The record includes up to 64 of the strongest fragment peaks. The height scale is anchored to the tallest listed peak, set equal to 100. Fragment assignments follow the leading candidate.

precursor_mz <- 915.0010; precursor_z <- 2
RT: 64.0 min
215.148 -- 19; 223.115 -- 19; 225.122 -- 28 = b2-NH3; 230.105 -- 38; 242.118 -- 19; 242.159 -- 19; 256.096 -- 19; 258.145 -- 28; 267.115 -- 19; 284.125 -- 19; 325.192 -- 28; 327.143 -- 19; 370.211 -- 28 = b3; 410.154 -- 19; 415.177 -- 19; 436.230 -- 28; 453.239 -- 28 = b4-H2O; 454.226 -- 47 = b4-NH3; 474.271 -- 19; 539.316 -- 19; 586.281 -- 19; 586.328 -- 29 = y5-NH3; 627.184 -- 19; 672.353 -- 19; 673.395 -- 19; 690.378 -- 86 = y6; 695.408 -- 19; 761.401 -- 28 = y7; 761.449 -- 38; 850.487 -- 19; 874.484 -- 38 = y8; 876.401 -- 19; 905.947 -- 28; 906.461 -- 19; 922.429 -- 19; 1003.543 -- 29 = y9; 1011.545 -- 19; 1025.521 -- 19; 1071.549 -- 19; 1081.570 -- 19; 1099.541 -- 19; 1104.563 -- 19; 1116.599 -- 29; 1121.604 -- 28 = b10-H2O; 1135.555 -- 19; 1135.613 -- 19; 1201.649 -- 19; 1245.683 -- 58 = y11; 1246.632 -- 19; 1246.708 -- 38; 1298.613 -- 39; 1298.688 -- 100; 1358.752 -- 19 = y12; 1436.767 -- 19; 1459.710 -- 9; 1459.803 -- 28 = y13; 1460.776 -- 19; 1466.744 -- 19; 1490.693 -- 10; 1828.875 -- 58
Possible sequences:
* QLQTLEIELASQQSLK	strong, 90%
Formula: C79H137N21O28
Theoretical neutral mass: 1827.9942 Da
Precursor error: -3.7 ppm
Share of listed intensity explained: 30%

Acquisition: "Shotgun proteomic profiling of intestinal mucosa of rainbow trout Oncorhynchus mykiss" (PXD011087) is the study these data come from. Species sampled: Oncorhynchus mykiss. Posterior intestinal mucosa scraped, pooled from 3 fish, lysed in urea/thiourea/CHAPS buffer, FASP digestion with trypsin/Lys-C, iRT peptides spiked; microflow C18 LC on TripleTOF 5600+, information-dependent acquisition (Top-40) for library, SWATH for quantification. Conditions of this sample: material: posterior intestinal mucosa; treatment: Yersinia ruckeri biotype 1 (CSF007-82) bath exposure; time: 3 days post exposure; extract: FASP tryptic digest. Digestion of the proteins employed trypsin. The peptides were measured on TripleTOF 5600.